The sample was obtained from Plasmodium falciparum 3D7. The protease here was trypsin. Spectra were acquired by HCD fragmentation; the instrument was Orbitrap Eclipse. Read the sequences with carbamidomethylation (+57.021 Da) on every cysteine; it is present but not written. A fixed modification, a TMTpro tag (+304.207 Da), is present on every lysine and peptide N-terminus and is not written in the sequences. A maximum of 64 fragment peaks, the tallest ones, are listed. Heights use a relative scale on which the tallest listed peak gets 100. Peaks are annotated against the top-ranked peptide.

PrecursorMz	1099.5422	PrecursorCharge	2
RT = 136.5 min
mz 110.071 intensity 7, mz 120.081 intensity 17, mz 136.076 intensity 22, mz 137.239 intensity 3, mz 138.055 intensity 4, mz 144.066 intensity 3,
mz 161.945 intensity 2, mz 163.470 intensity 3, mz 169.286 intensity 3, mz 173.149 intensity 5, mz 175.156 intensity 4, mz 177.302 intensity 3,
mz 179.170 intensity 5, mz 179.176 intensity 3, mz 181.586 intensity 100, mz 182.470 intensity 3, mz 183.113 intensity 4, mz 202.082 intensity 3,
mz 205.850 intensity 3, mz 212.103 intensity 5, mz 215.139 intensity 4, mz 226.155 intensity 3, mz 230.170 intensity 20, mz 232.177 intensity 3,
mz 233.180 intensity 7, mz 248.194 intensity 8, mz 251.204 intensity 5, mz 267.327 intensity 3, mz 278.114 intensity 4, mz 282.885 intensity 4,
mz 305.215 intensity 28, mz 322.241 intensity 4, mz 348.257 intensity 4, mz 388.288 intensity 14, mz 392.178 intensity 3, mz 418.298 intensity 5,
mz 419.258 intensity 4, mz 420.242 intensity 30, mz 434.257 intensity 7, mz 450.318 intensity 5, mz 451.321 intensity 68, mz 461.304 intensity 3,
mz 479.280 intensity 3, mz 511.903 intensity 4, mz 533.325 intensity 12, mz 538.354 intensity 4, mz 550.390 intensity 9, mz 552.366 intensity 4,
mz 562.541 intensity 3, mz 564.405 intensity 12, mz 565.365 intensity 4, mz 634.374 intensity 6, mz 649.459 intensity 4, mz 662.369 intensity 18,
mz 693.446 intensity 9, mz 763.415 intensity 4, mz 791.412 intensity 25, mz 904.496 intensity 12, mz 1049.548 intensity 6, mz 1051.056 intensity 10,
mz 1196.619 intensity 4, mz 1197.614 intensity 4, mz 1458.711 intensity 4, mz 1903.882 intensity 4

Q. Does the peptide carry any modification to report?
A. Yes. Modification list: phosphorylation on S9.

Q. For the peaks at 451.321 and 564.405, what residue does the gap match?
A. That is a gap of 113.084, so it matches leucine or isoleucine (L/I) (residue mass 113.084).

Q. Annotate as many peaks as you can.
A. 451.321 (y1), 564.405 (y2), 693.446 (y3), 420.242 (b1), 533.325 (b2), 662.369 (b3), 791.412 (b4), 904.496 (b5), 1049.548 (y7-H3PO4), 1196.619 (y8-H3PO4), 634.374 (a3), 763.415 (a4), 120.081 (F immonium), 305.215 (cleaved tag), 1197.614 (y8-H3PO4 13C)

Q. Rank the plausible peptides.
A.
1. DLEELFGDS(+79.97)DELK	high

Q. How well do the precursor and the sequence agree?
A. The expected m/z is 1099.5417, making the error +0.5 ppm.

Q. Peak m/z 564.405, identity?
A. The peak at m/z 564.405 belongs to y2, i.e. the last 2 residues (LK), charge 1+.

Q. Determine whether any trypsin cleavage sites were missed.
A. Count: 0.